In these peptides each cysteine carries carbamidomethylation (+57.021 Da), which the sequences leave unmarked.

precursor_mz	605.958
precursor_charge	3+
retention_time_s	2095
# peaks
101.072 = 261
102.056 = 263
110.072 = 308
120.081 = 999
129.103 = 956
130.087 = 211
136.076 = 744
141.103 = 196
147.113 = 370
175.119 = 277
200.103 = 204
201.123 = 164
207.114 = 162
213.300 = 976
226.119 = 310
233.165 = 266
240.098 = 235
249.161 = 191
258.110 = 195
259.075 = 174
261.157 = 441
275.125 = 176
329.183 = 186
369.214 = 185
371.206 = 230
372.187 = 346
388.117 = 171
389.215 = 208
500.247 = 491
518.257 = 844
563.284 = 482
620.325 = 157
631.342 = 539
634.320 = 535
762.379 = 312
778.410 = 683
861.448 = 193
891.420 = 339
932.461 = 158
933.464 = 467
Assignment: KAESFAQEM[+15.9949]FIEQNK
P(correct): 99%
Modifications: oxidation on M9; Intensity explained: 65%; Bonds covered: 11 of 14; Protein match: Shootin-1 (SHTN1, A0MZ66); Taxon: Homo sapiens; Observed mass: 1814.852 Da
Ions assigned: 147.113 [y1], 261.157 [y2], 389.215 [y3], 518.257 [y4], 631.342 [y5], 778.410 [y6], 329.183 [b3], 563.284 [b5], 634.320 [b6], 762.379 [b7], 891.420 [b8], 129.103 [y1-H2O], 130.087 [y1-NH3], 371.206 [y3-H2O], 372.187 [y3-NH3], 500.247 [y4-H2O], 861.448 [y7-CH4SO], 200.103 [int(AQ)], 240.098 [int(QE-H2O)], 258.110 [int(QE)], 101.072 [imm. Q], 102.056 [imm. E], 120.081 [imm. F]

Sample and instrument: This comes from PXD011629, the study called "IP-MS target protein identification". Sample conditions: material: SDS-PAGE gel band of immunoprecipitate; treatment: immunoprecipitation with monoclonal antibody; extract: antibody pull-down, in-gel digest. Proteins were cut into peptides with trypsin. The data were collected using HCD fragmentation.